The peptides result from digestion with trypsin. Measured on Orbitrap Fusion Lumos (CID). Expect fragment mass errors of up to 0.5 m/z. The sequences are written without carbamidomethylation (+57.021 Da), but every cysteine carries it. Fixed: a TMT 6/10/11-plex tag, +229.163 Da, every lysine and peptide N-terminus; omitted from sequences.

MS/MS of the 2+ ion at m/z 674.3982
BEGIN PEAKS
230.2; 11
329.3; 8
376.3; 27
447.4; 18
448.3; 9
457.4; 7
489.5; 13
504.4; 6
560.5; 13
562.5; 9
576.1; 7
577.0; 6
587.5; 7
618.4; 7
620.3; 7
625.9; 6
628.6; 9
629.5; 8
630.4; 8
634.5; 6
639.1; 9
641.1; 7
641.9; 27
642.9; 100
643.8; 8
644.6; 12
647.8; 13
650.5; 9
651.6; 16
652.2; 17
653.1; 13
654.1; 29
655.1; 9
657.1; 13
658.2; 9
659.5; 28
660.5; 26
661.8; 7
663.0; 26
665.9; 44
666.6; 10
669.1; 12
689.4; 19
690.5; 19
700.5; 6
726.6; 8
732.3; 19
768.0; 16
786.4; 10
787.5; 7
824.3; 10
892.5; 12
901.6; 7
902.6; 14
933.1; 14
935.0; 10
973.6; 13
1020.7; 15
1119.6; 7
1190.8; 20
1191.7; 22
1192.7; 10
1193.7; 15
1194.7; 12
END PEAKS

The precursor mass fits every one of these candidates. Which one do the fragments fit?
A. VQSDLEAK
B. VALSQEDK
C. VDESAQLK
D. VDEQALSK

A = VQSDLEAK. The counts of b and y ions that match are 8 for A, 3 for B, 4 for C and 4 for D.

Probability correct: 0.99
Peak annotations: 329.3 b1, 376.3 y1, 447.4 y2, 457.4 b2, 659.5 b4, 689.4 y4, 901.6 b6